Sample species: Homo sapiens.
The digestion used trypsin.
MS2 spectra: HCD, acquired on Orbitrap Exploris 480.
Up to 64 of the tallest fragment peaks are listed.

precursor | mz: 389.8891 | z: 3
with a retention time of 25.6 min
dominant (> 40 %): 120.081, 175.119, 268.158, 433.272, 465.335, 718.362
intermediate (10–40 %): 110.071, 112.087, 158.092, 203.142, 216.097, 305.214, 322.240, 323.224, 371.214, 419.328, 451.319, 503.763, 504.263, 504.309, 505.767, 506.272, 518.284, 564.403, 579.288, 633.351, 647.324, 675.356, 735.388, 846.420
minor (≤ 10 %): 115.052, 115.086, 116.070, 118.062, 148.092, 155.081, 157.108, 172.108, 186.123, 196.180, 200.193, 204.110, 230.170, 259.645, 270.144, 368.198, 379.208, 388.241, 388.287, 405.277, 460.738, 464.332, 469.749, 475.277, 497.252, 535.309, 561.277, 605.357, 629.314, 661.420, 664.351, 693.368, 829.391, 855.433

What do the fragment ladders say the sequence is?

The precursor, m/z 389.8891 with charge state 3+, has neutral mass 1166.645 Da.

y fragments, read from the C-terminus, starting with one water and one proton (19.018):
y1 175.119: +156.101 = R
y3 388.241: +213.122 = a gap that may be G + R, or N + V (this step gives no order)
y4 535.309: +147.068 = F
y5 664.351: +129.042 = E
y6 735.388: +71.037 = A
From the last y ion to the intact peptide (MH+): 432.26 = Q with the terminal +304.21

b ions read from the N-terminal end; the starting point is a proton (1.007):
b1 433.272: +432.265 = Q with the terminal +304.21
b2 504.309: +71.037 = A
b3 633.351: +129.042 = E

Partial sequence: [+304.2071]-QAEF<gap 213.122>R.

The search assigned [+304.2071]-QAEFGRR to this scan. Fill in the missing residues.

GR accounts for the 213.122 gap (calc. 213.123).
Calculated mass 1166.648 Da; observed 1166.645 Da.

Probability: 0.98
Interpreted peaks: 112.087 [immonium R-NH3]; 120.081 [immonium F]; 157.108 [y1-H2O]; 158.092 [y1-NH3]; 175.119 [y1]; 259.645 [y4-NH3++]; 268.158 [y4++]; 305.214 [tag ion]; 368.198 [y6++]; 371.214 [y3-NH3]; 388.241 [y3]; 405.277 [a1]; 433.272 [b1]; 504.309 [b2]; 518.284 [y4-NH3]; 535.309 [y4]; 605.357 [a3]; 633.351 [b3]; 647.324 [y5-NH3]; 664.351 [y5]; 718.362 [y6-NH3]; 735.388 [y6]